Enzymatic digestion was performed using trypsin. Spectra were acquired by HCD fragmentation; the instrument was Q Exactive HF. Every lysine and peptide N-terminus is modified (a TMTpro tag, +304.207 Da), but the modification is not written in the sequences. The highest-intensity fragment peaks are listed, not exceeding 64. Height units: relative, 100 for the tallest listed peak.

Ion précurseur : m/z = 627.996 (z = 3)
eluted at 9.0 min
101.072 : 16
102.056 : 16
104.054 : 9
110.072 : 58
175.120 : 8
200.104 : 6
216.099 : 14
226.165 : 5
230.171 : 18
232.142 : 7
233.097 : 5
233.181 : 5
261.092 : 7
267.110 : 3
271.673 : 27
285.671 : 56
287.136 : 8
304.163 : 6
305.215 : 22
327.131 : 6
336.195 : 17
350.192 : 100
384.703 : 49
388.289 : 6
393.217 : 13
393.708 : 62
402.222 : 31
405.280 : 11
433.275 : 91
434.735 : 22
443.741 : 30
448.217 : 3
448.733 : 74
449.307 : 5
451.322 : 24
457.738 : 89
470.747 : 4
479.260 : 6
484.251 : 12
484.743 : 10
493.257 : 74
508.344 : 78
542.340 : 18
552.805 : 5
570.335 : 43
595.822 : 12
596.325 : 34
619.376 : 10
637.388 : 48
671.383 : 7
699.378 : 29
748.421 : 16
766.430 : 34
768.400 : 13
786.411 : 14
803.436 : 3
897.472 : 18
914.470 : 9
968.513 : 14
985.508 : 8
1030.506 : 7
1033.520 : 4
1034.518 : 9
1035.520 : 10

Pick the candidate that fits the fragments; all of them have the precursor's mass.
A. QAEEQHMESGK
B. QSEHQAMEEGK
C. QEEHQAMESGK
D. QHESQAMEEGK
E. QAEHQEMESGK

Choice D (QHESQAMEEGK). Number of matched b and y ions: 4 for A, 14 for B, 4 for C, 18 for D and 4 for E.

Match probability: 99%
Fragment annotation: 451.322 y1, 226.165 y1^2+, 508.344 y2, 637.388 y3, 766.430 y4, 897.472 y5, 968.513 y6, 433.275 b1, 570.335 b2, 285.671 b2^2+, 699.378 b3, 350.192 b3^2+, 786.411 b4, 393.708 b4^2+, 914.470 b5, 457.738 b5^2+, 985.508 b6, 493.257 b6^2+, 619.376 y3-18, 748.421 y4-18, 768.400 b4-18, 384.703 b4-18^2+, 448.733 b5-18^2+, 484.251 b6-18^2+, 484.743 b6-17^2+, 405.280 a1, 542.340 a2, 671.383 a3, 200.104 QA internal, 216.099 SQ internal, 233.097 ME-28 internal, 261.092 ME internal, 267.110 HE internal, 287.136 SQA internal, 101.072 Imm-Q, 102.056 Imm-E, 104.054 Imm-M, 110.072 Imm-H, 305.215 intact tag